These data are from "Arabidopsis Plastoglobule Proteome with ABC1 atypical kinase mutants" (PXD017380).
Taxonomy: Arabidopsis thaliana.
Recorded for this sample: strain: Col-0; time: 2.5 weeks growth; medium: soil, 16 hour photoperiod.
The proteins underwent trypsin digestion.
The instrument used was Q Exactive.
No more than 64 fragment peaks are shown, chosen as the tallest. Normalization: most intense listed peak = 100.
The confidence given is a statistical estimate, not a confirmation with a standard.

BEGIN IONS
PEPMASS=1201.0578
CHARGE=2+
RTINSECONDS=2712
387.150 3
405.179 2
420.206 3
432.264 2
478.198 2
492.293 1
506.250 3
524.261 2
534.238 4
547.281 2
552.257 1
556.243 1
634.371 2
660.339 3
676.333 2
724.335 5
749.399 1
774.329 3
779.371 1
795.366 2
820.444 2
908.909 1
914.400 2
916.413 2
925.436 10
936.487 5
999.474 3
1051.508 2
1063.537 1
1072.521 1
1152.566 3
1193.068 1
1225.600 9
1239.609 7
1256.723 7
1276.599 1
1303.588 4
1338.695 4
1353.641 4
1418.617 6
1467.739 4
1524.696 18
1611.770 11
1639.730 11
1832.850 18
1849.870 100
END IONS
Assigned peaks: y3 (432.264), y4 (547.281), y5 (676.333), y7 (936.487), y8 (1051.508), y9 (1152.566), y10 (1239.609), y11 (1353.641), y13 (1524.696), y14 (1639.730), y16 (1849.870), y16++ (925.436), b4 (405.179), b5 (552.257), y16-NH3 (1832.850), b5-H2O (534.238), b9-H2O (916.413)
Interpretation: GLM(ox)SFPLDGNNSTDFIEDWVK (confidence 99%)
Modified residues: oxidation on M3
Elemental formula: C107H157N25O36S
Calculated monoisotopic mass: 2400.0944 Da
Explained intensity: 68%
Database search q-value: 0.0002
Precursor neutral mass: 2400.101 Da
Order not fixed by the main ion series: G1-S4, P6-L7, G9-N10, F15-I16, W19-K21